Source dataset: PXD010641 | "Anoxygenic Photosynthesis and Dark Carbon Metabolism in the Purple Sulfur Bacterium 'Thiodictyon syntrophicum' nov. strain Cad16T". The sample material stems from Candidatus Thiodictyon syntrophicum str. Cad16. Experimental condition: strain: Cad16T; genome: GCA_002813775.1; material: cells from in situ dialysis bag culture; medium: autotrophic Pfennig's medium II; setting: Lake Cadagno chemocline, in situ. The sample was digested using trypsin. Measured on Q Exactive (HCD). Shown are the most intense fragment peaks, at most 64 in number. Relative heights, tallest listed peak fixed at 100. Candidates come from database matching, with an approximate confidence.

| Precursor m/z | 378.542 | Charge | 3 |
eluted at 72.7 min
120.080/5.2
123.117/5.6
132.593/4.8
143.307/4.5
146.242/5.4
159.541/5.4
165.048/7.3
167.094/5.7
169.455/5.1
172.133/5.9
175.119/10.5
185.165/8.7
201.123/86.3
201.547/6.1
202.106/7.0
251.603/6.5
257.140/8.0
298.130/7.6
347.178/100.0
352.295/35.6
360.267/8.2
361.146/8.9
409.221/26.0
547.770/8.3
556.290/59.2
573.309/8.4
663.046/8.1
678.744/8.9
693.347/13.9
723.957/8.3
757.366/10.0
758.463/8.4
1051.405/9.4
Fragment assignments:
175.119 → y(1)
409.221 → y(3)
556.290 → y(4)
693.347 → y(5)
347.178 → y(5)(2+)
201.123 → a(2)
120.080 → immonium F
Proposed peptide: DLLVHFSFR
Est. probability: 99%
PTMs: none
Chemical formula: C54H80N14O13
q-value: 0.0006
Protein match: Methyltransferase domain-containing protein (THSYN_28820, A0A2K8UG60)
Precursor neutral mass: 1132.604 Da
Order not shown by the fragments: D1-V4, S7-F8